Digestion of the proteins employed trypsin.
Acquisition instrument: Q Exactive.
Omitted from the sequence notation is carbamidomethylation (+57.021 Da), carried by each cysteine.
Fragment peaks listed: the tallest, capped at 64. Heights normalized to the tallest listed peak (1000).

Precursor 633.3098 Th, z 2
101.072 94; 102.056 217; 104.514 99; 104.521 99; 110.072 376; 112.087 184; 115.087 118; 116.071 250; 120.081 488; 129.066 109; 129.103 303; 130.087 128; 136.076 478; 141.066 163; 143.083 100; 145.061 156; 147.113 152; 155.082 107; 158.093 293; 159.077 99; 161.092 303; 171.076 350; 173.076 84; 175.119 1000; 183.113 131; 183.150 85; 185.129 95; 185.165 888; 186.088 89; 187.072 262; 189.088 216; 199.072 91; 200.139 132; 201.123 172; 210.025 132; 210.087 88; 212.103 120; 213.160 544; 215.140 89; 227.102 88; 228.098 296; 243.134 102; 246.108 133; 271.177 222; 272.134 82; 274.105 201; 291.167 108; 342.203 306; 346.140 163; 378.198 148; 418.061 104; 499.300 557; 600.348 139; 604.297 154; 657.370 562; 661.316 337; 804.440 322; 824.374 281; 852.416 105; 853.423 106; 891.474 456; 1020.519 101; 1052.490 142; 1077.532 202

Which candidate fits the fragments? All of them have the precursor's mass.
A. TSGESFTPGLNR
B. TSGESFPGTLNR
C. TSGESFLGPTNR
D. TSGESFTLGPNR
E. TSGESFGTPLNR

The answer is TSGESFGTPLNR, option E.

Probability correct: 0.99
Peak assignments: 102.056 [imm(E)], 112.087 [imm(R-NH3)], 120.081 [imm(F)], 158.093 [y1-NH3], 161.092 [a2], 171.076 [b2-H2O], 175.119 [y1], 189.088 [b2], 228.098 [b3-H2O], 246.108 [b3], 272.134 [y2-NH3], 274.105 [internal-SGE], 499.300 [y4], 600.348 [y5], 657.370 [y6], 804.440 [y7], 891.474 [y8], 1020.519 [y9], 1077.532 [y10]
Likely also present: VIEVYGPESSGK (2+), giving 147.113 [y1], 213.160 [b2], 291.167 [y3], 342.203 [b3], 378.198 [y4], 604.297 [y6], 661.316 [y7], 1052.490 [y10]